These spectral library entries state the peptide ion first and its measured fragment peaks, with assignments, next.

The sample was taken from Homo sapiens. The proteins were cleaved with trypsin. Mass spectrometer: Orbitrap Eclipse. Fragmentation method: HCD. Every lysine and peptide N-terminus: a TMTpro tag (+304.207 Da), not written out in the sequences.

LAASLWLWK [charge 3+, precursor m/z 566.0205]
110.071 1
120.081 3
136.076 1
141.102 4
142.065 1
144.081 1
159.091 100 imm(W)
170.060 5
173.128 1
181.557 5
181.564 2
187.086 8
197.128 6
200.143 2
212.103 1
227.154 1
230.170 7
232.177 2
233.180 3
239.186 2
240.170 3
255.149 2
257.197 1
272.176 7 int(LW-CO)
300.171 2 int(LW)
305.214 7 whole tag
310.690 7 y2-NH3(2+)
313.169 2
315.201 3
331.180 9
355.180 7
362.236 1
388.288 3
390.304 5 a1
418.299 19 b1
451.320 48 y1
473.788 3
481.309 1
489.336 20 b2
506.326 2
509.303 2
532.378 2 a3
560.373 27 b3
617.393 1
619.410 6 a4
620.373 2 y2-NH3
629.394 32 b4-H2O
636.397 1
637.399 48 y2
646.402 2
647.404 63 b4
714.483 3
730.478 1
732.493 13 a5
742.478 26 b5-H2O
750.483 10 y3
759.486 2
760.488 44 b5
817.510 4
829.510 2
902.580 2
918.573 5 a6
936.562 1 y4
946.567 7 b6
Est. probability: 0.99